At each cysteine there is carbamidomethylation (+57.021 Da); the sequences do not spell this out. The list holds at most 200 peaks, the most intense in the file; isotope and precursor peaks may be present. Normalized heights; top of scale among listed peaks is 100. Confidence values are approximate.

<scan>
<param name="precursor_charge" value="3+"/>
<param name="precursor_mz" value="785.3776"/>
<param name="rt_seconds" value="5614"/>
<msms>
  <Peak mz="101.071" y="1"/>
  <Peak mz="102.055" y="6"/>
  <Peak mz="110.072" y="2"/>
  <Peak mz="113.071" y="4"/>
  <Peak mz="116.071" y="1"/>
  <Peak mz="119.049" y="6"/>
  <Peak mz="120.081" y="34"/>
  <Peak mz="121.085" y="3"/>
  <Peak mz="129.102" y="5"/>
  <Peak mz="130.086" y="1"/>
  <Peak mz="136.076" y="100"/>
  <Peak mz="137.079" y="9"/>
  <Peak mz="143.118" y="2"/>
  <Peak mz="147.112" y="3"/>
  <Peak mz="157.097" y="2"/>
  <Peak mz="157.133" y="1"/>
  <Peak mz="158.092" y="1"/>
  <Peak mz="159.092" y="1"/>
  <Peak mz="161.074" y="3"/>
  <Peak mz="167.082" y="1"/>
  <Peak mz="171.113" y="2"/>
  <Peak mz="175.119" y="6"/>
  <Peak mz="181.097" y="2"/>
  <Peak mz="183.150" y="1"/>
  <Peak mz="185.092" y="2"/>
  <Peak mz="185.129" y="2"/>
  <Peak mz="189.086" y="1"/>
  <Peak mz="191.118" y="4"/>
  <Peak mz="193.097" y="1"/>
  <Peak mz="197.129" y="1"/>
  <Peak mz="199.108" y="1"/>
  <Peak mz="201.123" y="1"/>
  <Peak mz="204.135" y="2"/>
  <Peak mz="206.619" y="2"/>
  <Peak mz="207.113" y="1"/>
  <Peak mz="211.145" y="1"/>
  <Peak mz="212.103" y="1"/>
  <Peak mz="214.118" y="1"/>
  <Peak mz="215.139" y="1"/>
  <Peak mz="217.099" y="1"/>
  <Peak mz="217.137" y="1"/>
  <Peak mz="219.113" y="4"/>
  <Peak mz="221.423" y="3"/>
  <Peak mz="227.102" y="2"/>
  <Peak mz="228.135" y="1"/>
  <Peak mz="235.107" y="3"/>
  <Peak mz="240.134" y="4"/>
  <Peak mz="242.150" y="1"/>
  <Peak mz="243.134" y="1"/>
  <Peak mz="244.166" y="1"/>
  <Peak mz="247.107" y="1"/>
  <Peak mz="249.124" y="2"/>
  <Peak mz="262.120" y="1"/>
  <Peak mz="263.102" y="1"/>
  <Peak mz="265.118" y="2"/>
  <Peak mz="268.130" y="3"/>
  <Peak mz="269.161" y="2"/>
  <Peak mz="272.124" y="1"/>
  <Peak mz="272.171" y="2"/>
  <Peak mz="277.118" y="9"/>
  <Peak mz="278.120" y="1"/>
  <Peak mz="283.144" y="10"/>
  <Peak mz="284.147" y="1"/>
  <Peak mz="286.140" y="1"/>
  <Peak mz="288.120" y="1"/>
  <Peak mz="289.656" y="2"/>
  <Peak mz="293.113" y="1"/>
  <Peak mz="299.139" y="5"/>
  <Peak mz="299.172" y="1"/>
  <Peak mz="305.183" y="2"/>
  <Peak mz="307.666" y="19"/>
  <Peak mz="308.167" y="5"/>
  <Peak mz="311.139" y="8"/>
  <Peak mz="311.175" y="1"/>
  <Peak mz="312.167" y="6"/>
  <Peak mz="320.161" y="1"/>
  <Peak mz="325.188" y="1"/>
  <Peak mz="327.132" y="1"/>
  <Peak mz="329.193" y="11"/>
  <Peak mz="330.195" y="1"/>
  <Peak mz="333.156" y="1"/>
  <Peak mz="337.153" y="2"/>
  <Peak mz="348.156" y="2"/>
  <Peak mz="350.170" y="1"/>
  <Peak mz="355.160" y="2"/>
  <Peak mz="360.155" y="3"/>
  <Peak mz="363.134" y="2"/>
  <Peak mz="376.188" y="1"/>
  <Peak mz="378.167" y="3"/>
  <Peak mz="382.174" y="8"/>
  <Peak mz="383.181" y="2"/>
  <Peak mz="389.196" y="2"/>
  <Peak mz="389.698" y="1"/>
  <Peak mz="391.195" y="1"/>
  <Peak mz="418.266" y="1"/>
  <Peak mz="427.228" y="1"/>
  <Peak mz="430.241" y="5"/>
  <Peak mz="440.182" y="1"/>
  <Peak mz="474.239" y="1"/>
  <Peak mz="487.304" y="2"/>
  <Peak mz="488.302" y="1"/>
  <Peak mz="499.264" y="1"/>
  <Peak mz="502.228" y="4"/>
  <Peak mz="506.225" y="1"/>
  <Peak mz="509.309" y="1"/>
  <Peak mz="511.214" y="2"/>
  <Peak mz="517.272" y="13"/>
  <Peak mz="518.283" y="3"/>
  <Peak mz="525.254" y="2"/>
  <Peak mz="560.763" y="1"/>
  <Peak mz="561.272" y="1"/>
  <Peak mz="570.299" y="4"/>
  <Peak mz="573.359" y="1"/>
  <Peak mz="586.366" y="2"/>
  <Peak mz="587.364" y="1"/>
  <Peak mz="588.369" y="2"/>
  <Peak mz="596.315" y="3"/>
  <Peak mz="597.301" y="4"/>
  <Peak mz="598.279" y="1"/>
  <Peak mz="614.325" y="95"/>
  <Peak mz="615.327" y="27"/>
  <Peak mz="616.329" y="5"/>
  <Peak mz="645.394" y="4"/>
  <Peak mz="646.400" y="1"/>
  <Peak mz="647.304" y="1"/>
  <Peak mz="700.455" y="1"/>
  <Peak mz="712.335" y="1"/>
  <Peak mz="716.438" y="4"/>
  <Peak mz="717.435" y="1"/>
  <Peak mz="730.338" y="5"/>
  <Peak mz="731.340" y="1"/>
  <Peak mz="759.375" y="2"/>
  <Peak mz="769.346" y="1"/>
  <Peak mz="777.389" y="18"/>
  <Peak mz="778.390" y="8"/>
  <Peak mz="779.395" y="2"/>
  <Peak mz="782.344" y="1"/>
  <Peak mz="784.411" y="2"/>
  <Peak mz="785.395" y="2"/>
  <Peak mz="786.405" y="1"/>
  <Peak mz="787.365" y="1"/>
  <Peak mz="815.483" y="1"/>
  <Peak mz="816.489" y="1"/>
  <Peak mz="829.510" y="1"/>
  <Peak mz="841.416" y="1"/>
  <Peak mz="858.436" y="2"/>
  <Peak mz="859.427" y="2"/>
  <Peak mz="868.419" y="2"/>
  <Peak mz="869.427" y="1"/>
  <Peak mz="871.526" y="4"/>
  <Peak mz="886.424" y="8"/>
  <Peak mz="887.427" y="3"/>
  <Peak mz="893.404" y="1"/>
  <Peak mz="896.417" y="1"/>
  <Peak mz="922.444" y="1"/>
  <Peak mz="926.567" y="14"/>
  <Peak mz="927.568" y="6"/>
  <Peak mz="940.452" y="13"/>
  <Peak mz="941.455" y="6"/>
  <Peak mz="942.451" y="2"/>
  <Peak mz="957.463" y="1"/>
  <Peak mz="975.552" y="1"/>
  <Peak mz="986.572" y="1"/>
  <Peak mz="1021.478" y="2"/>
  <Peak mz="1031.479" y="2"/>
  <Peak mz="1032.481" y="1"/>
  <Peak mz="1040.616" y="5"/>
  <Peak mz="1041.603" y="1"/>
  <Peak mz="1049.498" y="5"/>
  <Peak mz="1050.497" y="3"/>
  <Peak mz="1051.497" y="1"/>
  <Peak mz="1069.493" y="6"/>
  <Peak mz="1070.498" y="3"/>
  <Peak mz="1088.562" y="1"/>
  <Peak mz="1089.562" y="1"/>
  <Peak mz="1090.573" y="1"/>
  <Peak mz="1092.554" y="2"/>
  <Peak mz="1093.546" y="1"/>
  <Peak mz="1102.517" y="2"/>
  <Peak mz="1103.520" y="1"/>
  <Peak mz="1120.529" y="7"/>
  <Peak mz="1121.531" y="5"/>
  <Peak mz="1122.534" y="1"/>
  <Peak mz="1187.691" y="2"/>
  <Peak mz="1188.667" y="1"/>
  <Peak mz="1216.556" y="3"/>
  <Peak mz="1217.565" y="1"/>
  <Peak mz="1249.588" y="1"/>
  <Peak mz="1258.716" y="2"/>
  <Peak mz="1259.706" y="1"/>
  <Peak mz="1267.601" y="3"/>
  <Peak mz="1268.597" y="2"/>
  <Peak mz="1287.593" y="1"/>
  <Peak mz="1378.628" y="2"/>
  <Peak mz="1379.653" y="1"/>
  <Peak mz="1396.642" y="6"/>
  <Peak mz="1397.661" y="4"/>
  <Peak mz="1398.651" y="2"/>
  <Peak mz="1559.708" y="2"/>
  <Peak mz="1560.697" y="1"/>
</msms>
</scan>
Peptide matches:
1) QKDFLDGVYAFEYYPSTPGR via the M+1 peak [85%]
2) none of these [15%]
Formula: C110H153N25O33; Monoisotopic mass: 2352.1063 Da; Cleavages seen: 10 of 19; Source protein: Filamin-B (FLNB, O75369); Organism: Homo sapiens; Order not shown by the fragments: Q1-Y9, P18-G19
Peaks accounted for: 101.071 = a1, 102.055 = Imm-E, 120.081 = b2-H2O^2, 129.102 = internal GV-CO, 136.076 = Imm-Y, 137.079 = Imm-Y iso1, 157.097 = internal GV, 158.092 = y1-NH3, 167.082 = internal PS-H2O, 171.113 = internal TP-CO, 175.119 = y1, 181.097 = internal TP-H2O, 185.092 = internal PS, 189.086 = internal ST, 191.118 = internal AF-CO, 199.108 = internal TP, 206.619 = y4-H2O^2, 207.113 = y4-NH3^2, 219.113 = internal AF, 235.107 = internal YA, 240.134 = b2-NH3, 249.124 = internal FE-CO, 263.102 = internal DF, 265.118 = internal EY-CO, 272.124 = internal DGV, 277.118 = internal FE, 278.120 = internal FE iso1, 286.140 = internal LDG, 293.113 = internal EY, 299.139 = internal YY-CO, 307.666 = y6^2, 308.167 = y6^2 iso1, 312.167 = y3-NH3, 320.161 = internal GVY, 327.132 = internal YY, 329.193 = y3, 330.195 = y3 iso1, 348.156 = internal AFE, 355.160 = b3-NH3, 376.188 = internal DFL, 382.174 = internal YAF, 383.181 = internal YAF iso1, 389.196 = y7^2, 389.698 = y7^2 iso1, 391.195 = internal KDF, 430.241 = y4, 440.182 = internal FEY, 499.264 = y5-H2O, 502.228 = b4-NH3, 517.272 = y5, 525.254 = b9-NH3^2, 560.763 = b10-NH3^2, 596.315 = y6-H2O, 597.301 = y6-NH3, 614.325 = y6, 615.327 = y6 iso1, 616.329 = y6 iso2, 730.338 = b6-NH3, 731.340 = b6-NH3 iso1, 759.375 = y7-H2O, 777.389 = y7, 778.390 = y7 iso1, 779.395 = y7 iso2, 787.365 = b7-NH3, 886.424 = b8-NH3, 887.427 = b8-NH3 iso1, 922.444 = y8-H2O, 940.452 = y8, 941.455 = y8 iso1, 942.451 = y8 iso2, 1049.498 = b9-NH3, 1050.497 = b9-NH3 iso1, 1051.497 = b9-NH3 iso2, 1069.493 = y9, 1070.498 = y9 iso1, 1120.529 = b10-NH3, 1121.531 = b10-NH3 iso1, 1122.534 = b10-NH3 iso2, 1216.556 = y10, 1217.565 = y10 iso1, 1267.601 = b11-NH3, 1268.597 = b11-NH3 iso1, 1287.593 = y11, 1396.642 = b12-NH3, 1559.708 = b13-NH3

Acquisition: Species of origin: Homo sapiens. Conditions of this sample: material: liver tissue; method: LC-MS/MS, Q Exactive HF. Protein digestion was performed with trypsin. Note that fragmentation was by HCD.